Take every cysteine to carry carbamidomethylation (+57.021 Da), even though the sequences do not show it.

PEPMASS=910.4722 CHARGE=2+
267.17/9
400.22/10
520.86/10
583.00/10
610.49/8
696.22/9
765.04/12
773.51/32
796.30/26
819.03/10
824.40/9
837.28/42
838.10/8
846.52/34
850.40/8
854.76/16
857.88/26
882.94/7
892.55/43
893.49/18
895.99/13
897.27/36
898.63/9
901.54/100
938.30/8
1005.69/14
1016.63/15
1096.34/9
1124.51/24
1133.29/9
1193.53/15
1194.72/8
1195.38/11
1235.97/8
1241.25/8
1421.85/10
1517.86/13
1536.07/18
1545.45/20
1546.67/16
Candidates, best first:
* RKDLPNGDIDEYEKK (90%)
Monoisotopic mass: 1818.9112 Da
Precursor mass error: +10.2 ppm
Bonds covered: 6 of 14
Protein: ATP-dependent RNA helicase DDX50 (DDX50, Q9BQ39)
Residues: 93-107
Protein's organism: Homo sapiens
Precursor neutral mass: 1818.930 Da
Order taken from the database: R1-D3, L4-P5, G7-D10, E11-E13
Assignments:
b2-H2O	267.17
b3	400.22
b5	610.49
y5	696.22
b13²⁺	773.51
b14²⁺	837.28
precursor-H2O²⁺	901.54
y9	1096.34
b10	1124.51
y10-NH3	1193.53
y10-NH3 M+1	1194.72
b13	1545.45

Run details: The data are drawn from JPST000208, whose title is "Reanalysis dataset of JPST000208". Sample from Homo sapiens. Conditions of this sample: material: cultured cells; health: colorectal cancer; mixed cell lines: SW480 (non-metastatic) and SW620 (metastatic). Proteins were cut into peptides with trypsin. Instrument of acquisition: LTQ Orbitrap Velos. Low-resolution MS/MS; allow 0.5 m/z on fragment masses.